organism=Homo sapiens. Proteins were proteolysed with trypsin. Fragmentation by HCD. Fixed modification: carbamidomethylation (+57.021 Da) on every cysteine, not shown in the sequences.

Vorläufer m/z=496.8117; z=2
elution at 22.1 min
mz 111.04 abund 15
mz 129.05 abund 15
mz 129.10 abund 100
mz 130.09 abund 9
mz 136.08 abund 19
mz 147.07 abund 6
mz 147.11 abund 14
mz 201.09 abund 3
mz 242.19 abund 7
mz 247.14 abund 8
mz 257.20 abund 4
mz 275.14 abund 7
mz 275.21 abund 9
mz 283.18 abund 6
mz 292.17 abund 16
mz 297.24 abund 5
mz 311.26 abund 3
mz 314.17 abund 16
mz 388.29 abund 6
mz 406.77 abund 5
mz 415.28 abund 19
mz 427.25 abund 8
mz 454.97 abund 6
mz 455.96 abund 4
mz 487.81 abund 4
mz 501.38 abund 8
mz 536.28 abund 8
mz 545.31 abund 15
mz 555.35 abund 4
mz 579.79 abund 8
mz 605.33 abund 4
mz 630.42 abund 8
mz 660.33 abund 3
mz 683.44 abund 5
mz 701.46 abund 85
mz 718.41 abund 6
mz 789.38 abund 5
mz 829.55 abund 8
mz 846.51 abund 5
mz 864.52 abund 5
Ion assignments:
147.11	y1 +K
275.21	y2 +K
388.29	y3 +L
501.38	y4 +I
630.42	y5 +E
701.46	y6 +A
829.55	y7 +K
415.28	y7++
292.17	b2 +YK
605.33	b5 +AEI
718.41	b6 +L
846.51	b7 +K
129.10	y1-H2O
130.09	y1-NH3
257.20	y2-H2O
683.44	y6-H2O
406.77	y7-NH3++
275.14	b2-NH3
487.81	p-H2O++
201.09	int(AE)
242.19	int(LK)
314.17	int(AEI)
427.25	int(AEIL)
136.08	imm(Y)
Likeliest peptide: YKAEILKK (0.99)
PTMs: none
Precursor error: +2.2 ppm
Precursor neutral mass: 991.609 Da
Order not fixed by the main ion series: none